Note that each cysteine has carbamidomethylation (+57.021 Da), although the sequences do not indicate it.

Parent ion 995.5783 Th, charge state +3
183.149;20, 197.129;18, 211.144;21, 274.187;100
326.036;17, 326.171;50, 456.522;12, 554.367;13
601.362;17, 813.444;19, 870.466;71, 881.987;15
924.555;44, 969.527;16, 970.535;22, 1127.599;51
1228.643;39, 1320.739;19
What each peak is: y2 +VR 274.187 | y5 +VID 601.362 | y7 +PD 813.444 | y8 +G 870.466 | y9 +V 969.527 | y11 +GT 1127.599 | y12 +T 1228.643 | b5 554.367 | b9 924.555 | b13 1320.739 | internal LP-CO 183.149 | internal PV 197.129 | internal LP 211.144 | internal PVE 326.171
ID: KAQLIIEGAAPVELPILTGTVGPDVIDVR - fairly confident
Chemical formula: C135H230N34O41; Precursor mass error: +5.8 ppm; Matched intensity: 88%; Cleavages seen: 10 of 28; Neutral mass: 2983.713 Da

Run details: Proteins were digested with trypsin. Fragmentation was carried out by HCD, with Q Exactive as the instrument.